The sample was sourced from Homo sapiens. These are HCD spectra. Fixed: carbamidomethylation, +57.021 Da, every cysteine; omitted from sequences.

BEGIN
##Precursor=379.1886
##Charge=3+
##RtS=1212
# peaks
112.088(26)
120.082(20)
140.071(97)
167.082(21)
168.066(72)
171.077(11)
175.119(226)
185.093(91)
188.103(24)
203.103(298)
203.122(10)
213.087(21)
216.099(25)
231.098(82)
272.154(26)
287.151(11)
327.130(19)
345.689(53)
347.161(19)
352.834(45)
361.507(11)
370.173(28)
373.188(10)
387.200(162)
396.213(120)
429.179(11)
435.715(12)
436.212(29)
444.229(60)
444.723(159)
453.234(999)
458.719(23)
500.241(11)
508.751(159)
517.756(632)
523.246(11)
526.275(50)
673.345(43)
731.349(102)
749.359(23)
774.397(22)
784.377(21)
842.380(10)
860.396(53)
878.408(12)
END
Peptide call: TENTFRPDR
Estimated confidence: 99%
Other possibilities: -
Mods: none
Monoisotopic mass: 1134.5418 Da
Error: +1.9 ppm
Intensity explained: 85%
Cleavages seen: 7 of 8
Precursor neutral mass: 1134.544 Da
Marked peaks: 175.119 [y1] | 387.200 [y3] | 272.154 [y4^2+] | 345.689 [y5^2+] | 396.213 [y6^2+] | 453.234 [y7^2+] | 517.756 [y8^2+] | 231.098 [b2] | 749.359 [b6] | 370.173 [y3-NH3] | 526.275 [y4-NH3] | 673.345 [y5-NH3] | 774.397 [y6-NH3] | 444.229 [y7-H2O^2+] | 444.723 [y7-NH3^2+] | 508.751 [y8-H2O^2+] | 213.087 [b2-H2O] | 327.130 [b3-H2O] | 731.349 [b6-H2O] | 203.103 [a2] | 373.188 [prec-H2O^3+] | 188.103 [int(NT-CO)] | 216.099 [int(NT)] | 112.088 [imm. R-NH3] | 120.082 [imm. F]